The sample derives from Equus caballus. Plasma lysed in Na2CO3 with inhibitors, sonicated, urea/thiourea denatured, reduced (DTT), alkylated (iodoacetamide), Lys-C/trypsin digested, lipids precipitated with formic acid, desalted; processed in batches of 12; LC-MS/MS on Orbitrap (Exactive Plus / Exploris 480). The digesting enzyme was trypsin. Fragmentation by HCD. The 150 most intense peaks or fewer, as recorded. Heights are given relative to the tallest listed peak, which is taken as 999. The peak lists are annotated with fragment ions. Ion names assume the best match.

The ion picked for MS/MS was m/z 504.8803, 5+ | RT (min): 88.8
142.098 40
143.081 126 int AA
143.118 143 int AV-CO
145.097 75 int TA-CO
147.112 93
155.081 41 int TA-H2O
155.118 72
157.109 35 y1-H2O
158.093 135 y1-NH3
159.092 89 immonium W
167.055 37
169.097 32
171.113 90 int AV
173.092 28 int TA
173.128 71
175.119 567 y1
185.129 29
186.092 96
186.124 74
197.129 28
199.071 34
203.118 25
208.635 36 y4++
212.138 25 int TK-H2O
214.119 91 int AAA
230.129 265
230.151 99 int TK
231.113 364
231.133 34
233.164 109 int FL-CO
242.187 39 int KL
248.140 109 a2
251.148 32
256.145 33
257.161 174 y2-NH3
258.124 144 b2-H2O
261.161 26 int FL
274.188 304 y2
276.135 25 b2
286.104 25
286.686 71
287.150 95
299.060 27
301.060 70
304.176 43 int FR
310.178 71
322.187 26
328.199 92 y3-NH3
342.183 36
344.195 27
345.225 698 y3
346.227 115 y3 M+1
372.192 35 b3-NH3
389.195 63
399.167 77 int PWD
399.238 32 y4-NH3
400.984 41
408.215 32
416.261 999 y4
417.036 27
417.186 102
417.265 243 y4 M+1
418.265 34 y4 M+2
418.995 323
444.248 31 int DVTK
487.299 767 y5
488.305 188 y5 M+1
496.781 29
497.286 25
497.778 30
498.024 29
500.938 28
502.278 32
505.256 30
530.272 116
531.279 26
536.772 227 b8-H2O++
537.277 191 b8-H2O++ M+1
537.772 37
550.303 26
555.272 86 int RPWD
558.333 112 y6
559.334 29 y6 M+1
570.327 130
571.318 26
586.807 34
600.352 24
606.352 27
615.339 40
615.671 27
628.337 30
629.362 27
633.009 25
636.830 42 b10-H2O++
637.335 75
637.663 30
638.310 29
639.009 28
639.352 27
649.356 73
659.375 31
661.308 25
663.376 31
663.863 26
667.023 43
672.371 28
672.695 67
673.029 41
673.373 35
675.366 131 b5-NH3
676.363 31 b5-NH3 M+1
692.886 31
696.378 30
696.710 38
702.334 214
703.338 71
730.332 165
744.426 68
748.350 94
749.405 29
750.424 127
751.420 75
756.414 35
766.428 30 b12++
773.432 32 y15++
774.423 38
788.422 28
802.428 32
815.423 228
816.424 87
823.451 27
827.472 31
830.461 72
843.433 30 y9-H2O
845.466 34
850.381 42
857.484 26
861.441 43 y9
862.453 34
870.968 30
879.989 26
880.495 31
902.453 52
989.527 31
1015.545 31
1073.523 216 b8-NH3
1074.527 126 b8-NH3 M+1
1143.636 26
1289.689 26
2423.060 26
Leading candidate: QFLFRPWDVTKLKSDTAAAAVR (confidence 99%)
PTMs: none; Formula: C116H182N32O31; Mass error: +0.1 ppm; Intensity explained: 56%; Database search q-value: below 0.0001; Source protein: Ubiquitin-like modifier-activating enzyme 1 (UBA1, A0A9L0SGW6); Position in protein: 476-497; Species: Equus caballus; Measured neutral mass: 2519.365 Da; Order not shown by the fragments: Q1-F2, L3-W7, D8-L12, S14-T16